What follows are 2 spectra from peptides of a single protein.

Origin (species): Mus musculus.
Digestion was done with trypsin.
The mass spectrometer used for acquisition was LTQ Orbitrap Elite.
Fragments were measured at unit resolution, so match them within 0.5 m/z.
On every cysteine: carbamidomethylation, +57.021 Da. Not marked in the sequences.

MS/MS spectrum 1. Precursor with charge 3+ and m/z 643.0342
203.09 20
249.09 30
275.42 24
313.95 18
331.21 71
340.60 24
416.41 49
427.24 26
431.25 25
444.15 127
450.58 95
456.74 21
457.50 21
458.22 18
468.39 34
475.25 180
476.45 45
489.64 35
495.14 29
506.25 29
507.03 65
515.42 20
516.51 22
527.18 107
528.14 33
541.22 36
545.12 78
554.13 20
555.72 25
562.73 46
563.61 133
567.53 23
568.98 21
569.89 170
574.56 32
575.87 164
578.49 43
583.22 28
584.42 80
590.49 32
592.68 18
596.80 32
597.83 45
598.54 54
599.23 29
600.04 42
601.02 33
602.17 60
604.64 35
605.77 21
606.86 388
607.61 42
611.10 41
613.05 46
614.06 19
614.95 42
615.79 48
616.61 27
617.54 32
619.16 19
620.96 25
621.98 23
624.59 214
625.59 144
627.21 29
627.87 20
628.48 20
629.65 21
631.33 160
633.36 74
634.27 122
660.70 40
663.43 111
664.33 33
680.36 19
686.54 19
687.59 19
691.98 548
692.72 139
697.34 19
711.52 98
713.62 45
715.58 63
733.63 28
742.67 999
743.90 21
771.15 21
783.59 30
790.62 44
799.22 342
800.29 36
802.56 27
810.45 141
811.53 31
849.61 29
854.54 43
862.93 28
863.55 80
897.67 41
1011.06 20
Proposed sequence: SDQLTGLSLLPLSEKAVR
Confidence: secure
Peak assignments: y14^2 = 742.67, y13^2 = 691.98, y11^2 = 606.86, y15^2 = 799.22, y16^3 = 575.87, y10^2 or b11^2 = 563.61, b4 = 444.15, y12^2 or b13^2 = 663.43, b5-H2O or y15-H2O^3 = 527.18, y8^2 = 450.58, b5 = 545.12, b3 = 331.21, b2 = 203.09

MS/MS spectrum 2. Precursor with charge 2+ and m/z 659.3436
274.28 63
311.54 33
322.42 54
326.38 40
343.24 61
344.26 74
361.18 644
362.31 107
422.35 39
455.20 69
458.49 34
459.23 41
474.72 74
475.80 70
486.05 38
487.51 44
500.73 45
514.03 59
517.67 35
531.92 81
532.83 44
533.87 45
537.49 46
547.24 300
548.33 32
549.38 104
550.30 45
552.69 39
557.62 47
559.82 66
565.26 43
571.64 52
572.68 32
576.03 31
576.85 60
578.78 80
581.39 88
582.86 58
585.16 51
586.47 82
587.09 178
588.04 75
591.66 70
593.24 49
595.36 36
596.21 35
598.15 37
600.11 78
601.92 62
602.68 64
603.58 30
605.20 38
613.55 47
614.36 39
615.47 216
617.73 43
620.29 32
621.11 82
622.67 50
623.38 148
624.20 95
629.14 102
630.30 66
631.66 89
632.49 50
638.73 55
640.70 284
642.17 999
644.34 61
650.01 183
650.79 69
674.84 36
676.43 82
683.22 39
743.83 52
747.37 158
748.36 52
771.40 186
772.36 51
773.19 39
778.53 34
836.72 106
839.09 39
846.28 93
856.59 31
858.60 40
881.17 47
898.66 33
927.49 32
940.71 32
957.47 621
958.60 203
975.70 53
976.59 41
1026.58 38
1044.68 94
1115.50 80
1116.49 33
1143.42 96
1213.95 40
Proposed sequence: SVREVAEADSVR
Confidence: secure
Peak assignments: b6 = 642.17, y3 = 361.18, b9 = 957.47, y5 = 547.24, b9 13C = 958.60, b7 = 771.40, y7 = 747.37, y3 13C = 362.31, b11 = 1143.42, b10 = 1044.68, y8 = 846.28, y6 = 676.43, b4-NH3 = 455.20, y2 = 274.28, y7 13C = 748.36, b7 13C = 772.36, y4-NH3 = 459.23, y5 13C = 548.33

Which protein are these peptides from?
Plectin (Plec, Q9QXS1).